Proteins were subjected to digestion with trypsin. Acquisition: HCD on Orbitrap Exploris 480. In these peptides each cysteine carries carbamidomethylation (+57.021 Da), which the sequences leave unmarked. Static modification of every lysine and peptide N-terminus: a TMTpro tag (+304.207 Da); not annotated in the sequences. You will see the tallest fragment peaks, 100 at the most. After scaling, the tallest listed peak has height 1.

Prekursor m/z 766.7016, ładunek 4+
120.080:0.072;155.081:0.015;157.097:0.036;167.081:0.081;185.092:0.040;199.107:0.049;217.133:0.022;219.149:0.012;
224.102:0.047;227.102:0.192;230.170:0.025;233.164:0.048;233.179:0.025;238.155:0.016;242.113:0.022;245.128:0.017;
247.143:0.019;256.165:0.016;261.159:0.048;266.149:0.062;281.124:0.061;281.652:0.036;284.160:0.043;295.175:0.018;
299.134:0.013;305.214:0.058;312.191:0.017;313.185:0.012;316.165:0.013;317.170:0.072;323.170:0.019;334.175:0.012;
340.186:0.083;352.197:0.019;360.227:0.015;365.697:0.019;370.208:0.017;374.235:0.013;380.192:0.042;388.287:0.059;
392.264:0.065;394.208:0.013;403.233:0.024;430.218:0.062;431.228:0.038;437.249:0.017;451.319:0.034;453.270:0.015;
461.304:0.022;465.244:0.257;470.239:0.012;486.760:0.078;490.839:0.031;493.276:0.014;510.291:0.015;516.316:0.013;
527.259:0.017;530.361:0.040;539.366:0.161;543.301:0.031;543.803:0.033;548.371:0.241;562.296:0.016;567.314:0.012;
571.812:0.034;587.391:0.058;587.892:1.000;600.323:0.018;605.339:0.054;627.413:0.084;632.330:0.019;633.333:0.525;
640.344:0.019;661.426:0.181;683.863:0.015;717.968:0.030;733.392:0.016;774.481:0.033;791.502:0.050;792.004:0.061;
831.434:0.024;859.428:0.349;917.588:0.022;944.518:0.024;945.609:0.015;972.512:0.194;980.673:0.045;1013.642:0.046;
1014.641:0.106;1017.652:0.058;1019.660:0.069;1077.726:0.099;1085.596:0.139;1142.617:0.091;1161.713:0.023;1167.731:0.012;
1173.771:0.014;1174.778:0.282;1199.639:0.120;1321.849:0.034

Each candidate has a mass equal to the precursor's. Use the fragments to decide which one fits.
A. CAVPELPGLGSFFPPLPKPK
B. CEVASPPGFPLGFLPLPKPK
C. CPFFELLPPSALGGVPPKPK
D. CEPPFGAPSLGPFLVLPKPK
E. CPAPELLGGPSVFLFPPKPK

E fits best. b and y ions matched in the spectrum: 7 for A, 7 for B, 11 for C, 7 for D and 21 for E.

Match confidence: 0.99
Peak identities: 451.319 -> y1, 548.371 -> y2, 980.673 -> y3, 490.839 -> y3++, 1077.726 -> y4, 539.366 -> y4++, 1174.778 -> y5, 587.892 -> y5++, 392.264 -> y5+++, 1321.849 -> y6, 661.426 -> y6++, 717.968 -> y7++, 791.502 -> y8++, 465.244 -> b1, 562.296 -> b2, 633.333 -> b3, 859.428 -> b5, 972.512 -> b6, 1085.596 -> b7, 1142.617 -> b8, 1199.639 -> b9, 530.361 -> y2-H2O, 437.249 -> a1, 605.339 -> a3, 831.434 -> a5, 944.518 -> a6, 155.081 -> int. GP, 157.097 -> int. PS-CO, 167.081 -> int. PS-H2O, 185.092 -> int. PS, 199.107 -> int. PE-CO, 217.133 -> int. FP-CO, 219.149 -> int. VF-CO, 224.102 -> int. GPS-H2O, 227.102 -> int. PE, 233.164 -> int. FL-CO, 242.113 -> int. GPS, 245.128 -> int. FP, 247.143 -> int. VF, 261.159 -> int. FL, 266.149 -> int. PAP, 284.160 -> int. PSV, 299.134 -> int. GGPS, 316.165 -> int. SVF-H2O, 334.175 -> int. SVF, 340.186 -> int. PEL, 360.227 -> int. VFL, 431.228 -> int. PSVF, 453.270 -> int. PELL, 510.291 -> int. PELLG, 567.314 -> int. PELLGG, 627.413 -> int. PPK, 774.481 -> int. FPPK, 120.080 -> imm F, 305.214 -> whole tag, 792.004 -> y8++ iso1